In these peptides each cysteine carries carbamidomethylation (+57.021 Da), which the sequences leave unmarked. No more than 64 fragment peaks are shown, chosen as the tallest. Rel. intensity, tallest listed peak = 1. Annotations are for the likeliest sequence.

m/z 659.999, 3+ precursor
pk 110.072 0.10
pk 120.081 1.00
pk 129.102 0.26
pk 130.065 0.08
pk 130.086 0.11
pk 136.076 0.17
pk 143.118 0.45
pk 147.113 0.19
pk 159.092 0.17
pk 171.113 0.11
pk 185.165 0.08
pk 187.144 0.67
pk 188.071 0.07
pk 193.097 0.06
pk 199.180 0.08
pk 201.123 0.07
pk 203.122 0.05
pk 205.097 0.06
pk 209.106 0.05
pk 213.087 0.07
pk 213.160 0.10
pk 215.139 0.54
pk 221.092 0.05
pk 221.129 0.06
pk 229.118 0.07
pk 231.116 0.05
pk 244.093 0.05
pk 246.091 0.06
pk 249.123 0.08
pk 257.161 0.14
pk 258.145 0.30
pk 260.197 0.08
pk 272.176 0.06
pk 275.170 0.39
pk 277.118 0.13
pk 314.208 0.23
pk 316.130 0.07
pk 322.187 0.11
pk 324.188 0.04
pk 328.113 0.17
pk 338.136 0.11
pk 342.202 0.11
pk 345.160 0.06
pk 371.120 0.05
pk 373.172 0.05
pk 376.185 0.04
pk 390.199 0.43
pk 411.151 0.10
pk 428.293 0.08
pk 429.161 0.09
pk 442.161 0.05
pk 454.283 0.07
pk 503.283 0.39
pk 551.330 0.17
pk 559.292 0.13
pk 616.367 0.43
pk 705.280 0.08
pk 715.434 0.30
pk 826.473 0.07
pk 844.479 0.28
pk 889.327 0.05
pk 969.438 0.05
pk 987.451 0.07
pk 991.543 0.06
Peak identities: immonium F = 120.081, y1-H2O = 129.102, y1-NH3 = 130.086, y1 = 147.113, int(LV-CO) = 185.165, a2 = 187.144, int(EV-CO) = 201.123, int(VM-CO) = 203.122, int(PD) = 213.087, int(LV) = 213.160, b2 = 215.139, int(TF-CO) = 221.129, int(EV) = 229.118, int(VM) = 231.116, int(DQ) = 244.093, int(MN) = 246.091, int(TF) = 249.123, y2-H2O = 257.161, y2-NH3 = 258.145, y2 = 275.170, int(FE) = 277.118, b3 = 314.208, int(PDD) = 328.113, int(EVL) = 342.202, int(VMN) = 345.160, y3-NH3 = 373.172, int(FEV) = 376.185, y3 = 390.199, int(PDDT) = 429.161, int(NPDD) = 442.161, y4 = 503.283, b5 = 559.292, y5 = 616.367, y6 = 715.434, y7-H2O = 826.473, y7 = 844.479, b9-H2O = 969.438, b9 = 987.451, y8 = 991.543
Likeliest peptide: TLVMNPDDTFEVLIDQK
Estimated confidence: 99%
Alternatives: none
Modifications: none
Theoretical neutral mass: 1976.9765 Da
Explained intensity: 75%
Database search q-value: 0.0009
Protein: Calmegin (Clgn, P52194)
Protein positions: 230-246
Protein's organism: Mus musculus
Observed mass: 1976.975 Da
Peptide ends: one end was not made by the enzyme

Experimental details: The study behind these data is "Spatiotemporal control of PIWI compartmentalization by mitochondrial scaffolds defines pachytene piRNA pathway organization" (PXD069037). Species sampled: Mus musculus. Proteins were proteolysed with trypsin. The instrument was Q Exactive. The software merged each recognised isotope cluster into one peak at charge 1.